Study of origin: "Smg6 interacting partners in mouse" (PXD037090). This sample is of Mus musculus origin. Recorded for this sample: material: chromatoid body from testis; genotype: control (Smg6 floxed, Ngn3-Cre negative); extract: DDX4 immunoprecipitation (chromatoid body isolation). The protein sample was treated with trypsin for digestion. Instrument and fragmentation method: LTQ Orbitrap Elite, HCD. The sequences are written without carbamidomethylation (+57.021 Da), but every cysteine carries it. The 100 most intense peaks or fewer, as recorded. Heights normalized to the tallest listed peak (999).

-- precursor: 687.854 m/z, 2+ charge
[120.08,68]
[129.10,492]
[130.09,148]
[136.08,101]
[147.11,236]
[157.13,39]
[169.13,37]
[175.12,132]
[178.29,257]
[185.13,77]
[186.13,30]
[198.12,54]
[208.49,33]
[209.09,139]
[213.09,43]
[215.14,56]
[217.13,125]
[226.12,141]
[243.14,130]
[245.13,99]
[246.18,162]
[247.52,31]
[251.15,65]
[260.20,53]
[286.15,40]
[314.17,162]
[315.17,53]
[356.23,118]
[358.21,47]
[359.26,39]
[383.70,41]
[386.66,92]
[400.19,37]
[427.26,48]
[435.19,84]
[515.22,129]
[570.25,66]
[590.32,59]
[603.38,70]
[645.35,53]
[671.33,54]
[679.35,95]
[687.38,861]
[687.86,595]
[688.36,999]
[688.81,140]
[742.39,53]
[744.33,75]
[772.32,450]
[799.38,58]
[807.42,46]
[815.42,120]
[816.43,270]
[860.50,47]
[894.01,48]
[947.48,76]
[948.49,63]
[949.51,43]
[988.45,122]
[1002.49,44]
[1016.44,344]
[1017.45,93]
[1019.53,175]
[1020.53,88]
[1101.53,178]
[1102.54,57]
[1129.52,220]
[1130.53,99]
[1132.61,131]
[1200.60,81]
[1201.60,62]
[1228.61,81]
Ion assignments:
120.08 → Imm-F
129.10 → y1-H2O
130.09 → y1-NH3
147.11 → y1
246.18 → y2
286.15 → b2
358.21 → internal PFL
359.26 → y3
386.66 → b6(2+)
400.19 → b3
435.19 → b7(2+)
515.22 → b4
603.38 → y5
679.35 → precursor-NH3(2+)
687.86 → precursor(2+)
744.33 → a6
772.32 → b6
860.50 → y7
988.45 → a8
1016.44 → b8
1017.45 → b8 isotope
1101.53 → a9
1102.54 → a9 isotope
1129.52 → b9
1130.53 → b9 isotope
1200.60 → a10
1201.60 → a10 isotope
1228.61 → b10
Interpretation: (ac)-SRNDQEPFLVK, 99%
Modifications: acetylation on the N-terminus
Molecular formula: C60H95N17O20
Monoisotopic mass: 1373.6939 Da
Matched intensity: 43%
Bonds covered: 8 of 10
Protein: DNA topoisomerase 2-binding protein 1 (Topbp1, Q6ZQF0)
Protein positions: 2-12
Species: Mus musculus
Precursor neutral mass: 1373.693 Da